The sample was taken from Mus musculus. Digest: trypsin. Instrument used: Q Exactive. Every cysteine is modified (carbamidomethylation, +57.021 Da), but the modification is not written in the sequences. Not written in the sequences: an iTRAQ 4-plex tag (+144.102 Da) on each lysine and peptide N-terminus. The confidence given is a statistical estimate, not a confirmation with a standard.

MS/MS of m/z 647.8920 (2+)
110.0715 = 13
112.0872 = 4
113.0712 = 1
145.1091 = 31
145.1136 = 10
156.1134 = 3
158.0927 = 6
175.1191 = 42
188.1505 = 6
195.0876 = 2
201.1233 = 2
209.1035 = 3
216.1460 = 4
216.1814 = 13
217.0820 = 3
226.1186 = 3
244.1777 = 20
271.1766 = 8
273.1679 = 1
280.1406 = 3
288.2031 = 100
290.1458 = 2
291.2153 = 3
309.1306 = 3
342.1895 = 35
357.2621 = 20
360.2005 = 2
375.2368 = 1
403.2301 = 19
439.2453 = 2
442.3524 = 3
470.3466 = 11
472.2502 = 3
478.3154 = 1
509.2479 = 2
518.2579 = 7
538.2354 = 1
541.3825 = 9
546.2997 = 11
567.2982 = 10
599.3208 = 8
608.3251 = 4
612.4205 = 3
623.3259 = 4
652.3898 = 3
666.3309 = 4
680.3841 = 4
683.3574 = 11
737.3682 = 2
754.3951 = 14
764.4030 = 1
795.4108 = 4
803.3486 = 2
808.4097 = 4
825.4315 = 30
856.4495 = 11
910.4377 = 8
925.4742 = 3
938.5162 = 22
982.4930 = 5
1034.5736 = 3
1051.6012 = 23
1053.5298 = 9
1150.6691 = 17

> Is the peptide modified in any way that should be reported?
The answer is no.

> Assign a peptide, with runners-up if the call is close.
{"VLIAAHGNSLR": 0.99}

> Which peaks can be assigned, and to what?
{"175.1191": "y(1)", "288.2031": "y(2)", "375.2368": "y(3)", "546.2997": "y(5)", "683.3574": "y(6)", "754.3951": "y(7)", "825.4315": "y(8)", "938.5162": "y(9)", "1051.6012": "y(10)", "244.1777": "b(1)", "357.2621": "b(2)", "470.3466": "b(3)", "541.3825": "b(4)", "612.4205": "b(5)", "158.0927": "y(1)-NH3", "271.1766": "y(2)-NH3", "472.2502": "y(4)-NH3", "666.3309": "y(6)-NH3", "737.3682": "y(7)-NH3", "808.4097": "y(8)-NH3", "1034.5736": "y(10)-NH3", "216.1814": "a(1)", "442.3524": "a(3)", "195.0876": "HG internal", "201.1233": "SL internal", "209.1035": "AH internal", "280.1406": "AAH internal", "309.1306": "HGN internal", "110.0715": "immonium H", "112.0872": "immonium R-NH3", "145.1091": "whole tag"}

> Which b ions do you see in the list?
b1, b2, b3, b4 and b5.

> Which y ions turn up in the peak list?
y1, y2, y3, y5, y6, y7, y8, y9 and y10.

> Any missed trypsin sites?
Zero.

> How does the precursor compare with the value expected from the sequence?
Calc. m/z 647.8892, error +4.3 ppm.